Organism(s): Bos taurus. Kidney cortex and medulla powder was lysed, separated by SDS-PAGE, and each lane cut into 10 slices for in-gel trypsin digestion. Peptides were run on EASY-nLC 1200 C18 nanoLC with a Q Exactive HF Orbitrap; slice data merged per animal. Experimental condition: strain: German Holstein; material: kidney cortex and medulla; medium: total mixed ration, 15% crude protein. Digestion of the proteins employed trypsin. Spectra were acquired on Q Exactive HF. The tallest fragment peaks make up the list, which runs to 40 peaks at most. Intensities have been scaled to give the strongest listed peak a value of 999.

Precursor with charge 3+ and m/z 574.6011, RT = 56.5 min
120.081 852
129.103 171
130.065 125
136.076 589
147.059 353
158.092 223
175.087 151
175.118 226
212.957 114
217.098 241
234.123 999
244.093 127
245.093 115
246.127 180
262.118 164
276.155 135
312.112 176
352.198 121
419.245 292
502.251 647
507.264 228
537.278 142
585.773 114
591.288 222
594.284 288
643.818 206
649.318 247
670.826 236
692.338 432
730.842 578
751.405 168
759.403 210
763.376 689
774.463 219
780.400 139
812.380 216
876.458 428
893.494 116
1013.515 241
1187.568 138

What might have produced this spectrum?
NFC[Propionamide]VC[Propionamide]HLATGDMLR - 99%

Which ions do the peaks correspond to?
234.123 = a2; 120.081 = imm(F); 763.376 = y7; 730.842 = y12^2; 692.338 = y6; 876.458 = y8; 419.245 = y3; 594.284 = y10^2; 1013.515 = y9; 507.264 = y9^2; 175.118 = y1; 158.092 = y1-17; 591.288 = y5; 643.818 = y11^2; 312.112 = internal C[Propionamide]H; 262.118 = b2; 1187.568 = y10; 245.093 = b2-17
Probable co-eluting peptide: ITHPVYSLYFPEEK, charge 3, m/z 574.96; its peaks: 276.155 = y2; 352.198 = b3; 502.251 = y4; 649.318 = y5; 812.380 = y6